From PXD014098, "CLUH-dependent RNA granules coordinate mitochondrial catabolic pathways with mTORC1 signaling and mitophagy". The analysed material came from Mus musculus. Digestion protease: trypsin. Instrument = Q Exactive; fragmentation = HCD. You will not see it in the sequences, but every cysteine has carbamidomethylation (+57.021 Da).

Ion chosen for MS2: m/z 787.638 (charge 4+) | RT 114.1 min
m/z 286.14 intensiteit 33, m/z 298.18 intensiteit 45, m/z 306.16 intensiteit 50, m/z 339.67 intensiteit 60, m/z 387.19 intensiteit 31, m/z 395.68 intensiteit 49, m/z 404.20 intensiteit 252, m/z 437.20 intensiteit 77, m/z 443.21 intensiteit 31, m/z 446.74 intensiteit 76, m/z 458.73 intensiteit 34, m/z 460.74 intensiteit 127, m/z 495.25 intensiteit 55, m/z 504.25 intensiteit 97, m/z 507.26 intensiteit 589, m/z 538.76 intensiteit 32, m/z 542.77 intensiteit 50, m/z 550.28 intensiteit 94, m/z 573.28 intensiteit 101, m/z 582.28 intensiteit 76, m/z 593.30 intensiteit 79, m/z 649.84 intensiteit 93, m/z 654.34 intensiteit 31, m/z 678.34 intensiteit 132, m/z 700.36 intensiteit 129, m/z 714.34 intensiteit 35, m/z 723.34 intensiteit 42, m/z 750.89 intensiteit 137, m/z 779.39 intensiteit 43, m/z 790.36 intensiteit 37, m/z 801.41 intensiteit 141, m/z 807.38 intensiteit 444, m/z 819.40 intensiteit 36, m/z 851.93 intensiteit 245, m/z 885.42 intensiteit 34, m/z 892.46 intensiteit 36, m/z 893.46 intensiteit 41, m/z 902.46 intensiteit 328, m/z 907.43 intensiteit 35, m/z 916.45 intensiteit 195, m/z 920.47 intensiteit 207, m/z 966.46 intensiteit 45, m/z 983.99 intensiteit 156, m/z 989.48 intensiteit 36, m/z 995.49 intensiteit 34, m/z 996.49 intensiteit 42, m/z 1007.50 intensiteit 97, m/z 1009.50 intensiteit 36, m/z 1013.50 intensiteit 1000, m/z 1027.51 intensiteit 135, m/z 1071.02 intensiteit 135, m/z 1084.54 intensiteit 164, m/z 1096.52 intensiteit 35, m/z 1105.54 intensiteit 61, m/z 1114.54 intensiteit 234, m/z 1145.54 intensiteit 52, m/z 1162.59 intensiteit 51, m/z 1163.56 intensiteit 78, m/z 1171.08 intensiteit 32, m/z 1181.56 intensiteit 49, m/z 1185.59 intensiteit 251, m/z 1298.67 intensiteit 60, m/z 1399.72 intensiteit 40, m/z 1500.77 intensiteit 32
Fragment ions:
306.16,b3
339.67,b6^2
395.68,b7-17^2
404.20,b7^2
437.20,b4
458.73,y8^2
460.74,b8^2
495.25,b9-18^2
504.25,b9^2
507.26,y9^2
538.76,b10-18^2
542.77,y10^2
550.28,b5
582.28,b11-18^2
593.30,y11^2
649.84,y12^2
678.34,b6
700.36,y13^2
723.34,b13^2
750.89,y14^2
779.39,a7
790.36,b7-17
801.41,y15^2
807.38,b7
819.40,y7
851.93,y16^2
893.46,y17-18^2
902.46,y17^2
916.45,y8
920.47,b8
983.99,y18^2
989.48,b9-18
995.49,y9-18
996.49,y9-18+i
1007.50,b9
1013.50,y9
1027.51,y19^2
1071.02,y20^2
1084.54,y10
1105.54,y21-18^2
1114.54,y21^2
1163.56,b11-18
1171.08,y22^2
1181.56,b11
1185.59,y11
1298.67,y12
1399.72,y13
1500.77,y14
Possible peptides: {"PAHMLQEISSSYTTTTTITAPPSGNEREK": "very strong, 99%"}
Mods: none
Molecular formula: C133H215N37O49S
Monoisotopic mass: 3146.5190 Da
Intensity explained: 90%
Bond coverage: 20 of 28
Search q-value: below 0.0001
Taxon: Mus musculus
Precursor neutral mass: 3146.523 Da
Order not shown by the fragments: P1-H3, S23-K29